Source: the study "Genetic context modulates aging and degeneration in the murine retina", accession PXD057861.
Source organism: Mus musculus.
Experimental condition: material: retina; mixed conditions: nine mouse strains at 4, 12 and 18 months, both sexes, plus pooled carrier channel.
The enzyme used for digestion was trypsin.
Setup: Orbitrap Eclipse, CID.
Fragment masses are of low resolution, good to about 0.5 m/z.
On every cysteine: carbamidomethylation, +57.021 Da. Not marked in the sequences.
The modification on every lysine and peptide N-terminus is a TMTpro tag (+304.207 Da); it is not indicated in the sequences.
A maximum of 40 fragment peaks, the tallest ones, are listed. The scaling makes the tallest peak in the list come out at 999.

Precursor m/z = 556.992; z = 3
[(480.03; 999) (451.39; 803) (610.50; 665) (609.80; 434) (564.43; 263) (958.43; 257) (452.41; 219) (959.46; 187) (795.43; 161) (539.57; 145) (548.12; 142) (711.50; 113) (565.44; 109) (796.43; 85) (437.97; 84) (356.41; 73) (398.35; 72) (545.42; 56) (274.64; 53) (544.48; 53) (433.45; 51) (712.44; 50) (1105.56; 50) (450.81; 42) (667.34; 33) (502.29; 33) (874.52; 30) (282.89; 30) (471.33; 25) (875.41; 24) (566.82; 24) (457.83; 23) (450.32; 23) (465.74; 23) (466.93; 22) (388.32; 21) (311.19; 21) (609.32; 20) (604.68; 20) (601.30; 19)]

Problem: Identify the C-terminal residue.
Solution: K (lysine).

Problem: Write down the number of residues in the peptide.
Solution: It contains 8 residues.

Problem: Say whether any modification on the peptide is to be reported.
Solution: No, nothing to report.

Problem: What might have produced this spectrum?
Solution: QSFQYFLK
ID confidence: 0.99

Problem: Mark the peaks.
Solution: 451.39 -> y1+ | 564.43 -> y2+ | 282.89 -> y2++ | 711.50 -> y3+ | 356.41 -> y3++ | 874.52 -> y4+ | 437.97 -> y4++ | 667.34 -> b3+ | 795.43 -> b4+ | 398.35 -> b4++ | 958.43 -> b5+ | 480.03 -> b5++ | 1105.56 -> b6+ | 609.80 -> b7++ | 544.48 -> b6-H2O++ | 452.41 -> y1+ 13C | 565.44 -> y2+ 13C | 712.44 -> y3+ 13C | 796.43 -> b4+ 13C | 959.46 -> b5+ 13C